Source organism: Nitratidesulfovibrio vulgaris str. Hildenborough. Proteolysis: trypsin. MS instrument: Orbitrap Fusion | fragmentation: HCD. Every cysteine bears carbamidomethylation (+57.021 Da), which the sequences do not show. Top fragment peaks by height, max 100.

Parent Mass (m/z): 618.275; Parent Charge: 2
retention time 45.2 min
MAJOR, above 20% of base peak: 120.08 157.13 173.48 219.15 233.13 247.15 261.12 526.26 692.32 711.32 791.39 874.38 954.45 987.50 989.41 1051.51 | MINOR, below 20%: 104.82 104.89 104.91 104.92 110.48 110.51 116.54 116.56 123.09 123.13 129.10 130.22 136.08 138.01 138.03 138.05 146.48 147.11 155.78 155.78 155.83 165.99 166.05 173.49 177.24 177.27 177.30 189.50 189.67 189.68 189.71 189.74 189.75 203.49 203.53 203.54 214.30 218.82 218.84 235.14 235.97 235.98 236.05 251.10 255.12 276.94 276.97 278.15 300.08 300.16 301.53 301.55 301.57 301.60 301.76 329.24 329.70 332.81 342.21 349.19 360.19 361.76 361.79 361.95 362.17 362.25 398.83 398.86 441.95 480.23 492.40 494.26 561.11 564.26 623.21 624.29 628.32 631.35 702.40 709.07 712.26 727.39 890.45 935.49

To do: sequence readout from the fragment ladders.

The precursor is at m/z 618.275, its charge is 2+, and its neutral mass is 1234.535 Da.

y-ion series, C-terminus onward, starting at 19.018 (water plus a proton):
y1 147.11: +128.09 = K
y2 278.15: +131.04 = M
y3 349.19: +71.04 = A
y4 480.23: +131.04 = M
y6 624.29: +144.06 = a mass that would fit G + S
y7 711.32: +87.03 = S
y8 874.38: +163.06 = Y
y9 989.41: +115.03 = D
From the last y ion to the whole peptide (MH+): 246.13 = a mass that would fit F + V

b ladder (N-terminus first), start = proton (1.007):
b2 247.15: +246.14 = a mass that would fit F + V
b3 362.17: +115.02 = D

These singly charged ions give only part of the sequence: {246.14}DYS{144.06}MAMK.

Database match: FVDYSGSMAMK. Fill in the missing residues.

FV weighs 246.137, for the gap of 246.14.
GS weighs 144.053, for the gap of 144.06.
Whole peptide: calculated 1234.536 Da, measured 1234.535.

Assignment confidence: 99%
Peak assignments: 120.08 is Imm-F | 129.10 is y1-18 | 136.08 is Imm-Y | 147.11 is y1 | 219.15 is a2 | 247.15 is b2 | 251.10 is internal-YS | 261.12 is y2-17 | 278.15 is y2 | 349.19 is y3 | 362.17 is b3 | 480.23 is y4 | 624.29 is y6 | 711.32 is y7 | 874.38 is y8 | 989.41 is y9